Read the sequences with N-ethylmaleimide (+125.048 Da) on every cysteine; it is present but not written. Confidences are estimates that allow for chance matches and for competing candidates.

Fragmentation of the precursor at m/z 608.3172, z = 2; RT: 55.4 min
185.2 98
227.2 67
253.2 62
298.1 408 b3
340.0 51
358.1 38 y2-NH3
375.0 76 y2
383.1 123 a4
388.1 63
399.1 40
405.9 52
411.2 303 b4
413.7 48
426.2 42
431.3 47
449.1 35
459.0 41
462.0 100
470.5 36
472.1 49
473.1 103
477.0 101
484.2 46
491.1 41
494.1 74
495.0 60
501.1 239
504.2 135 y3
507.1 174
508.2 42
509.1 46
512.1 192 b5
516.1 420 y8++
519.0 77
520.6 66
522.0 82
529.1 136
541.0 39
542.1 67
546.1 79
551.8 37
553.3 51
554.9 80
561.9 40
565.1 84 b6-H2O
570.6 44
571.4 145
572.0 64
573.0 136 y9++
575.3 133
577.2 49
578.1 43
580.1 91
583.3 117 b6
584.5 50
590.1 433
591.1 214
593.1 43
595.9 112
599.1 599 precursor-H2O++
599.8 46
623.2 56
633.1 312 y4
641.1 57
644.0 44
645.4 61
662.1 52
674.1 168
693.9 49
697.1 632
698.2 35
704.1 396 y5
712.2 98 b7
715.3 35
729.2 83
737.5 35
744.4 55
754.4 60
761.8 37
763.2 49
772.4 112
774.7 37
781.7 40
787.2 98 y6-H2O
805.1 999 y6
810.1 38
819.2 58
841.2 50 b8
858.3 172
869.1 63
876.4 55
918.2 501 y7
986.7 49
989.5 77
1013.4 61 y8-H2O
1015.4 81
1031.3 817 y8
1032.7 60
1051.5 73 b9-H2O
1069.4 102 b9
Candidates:
1. AILLTAEECK (99%)
Chemical formula: C53H90N12O18S; Mass error: -1.5 ppm; Order not shown by the fragments: none

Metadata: Protein cleavage by trypsin. Note that the data were acquired on Orbitrap Fusion Lumos with CID fragmentation. The fragment scans are low resolution (about ±0.5 m/z).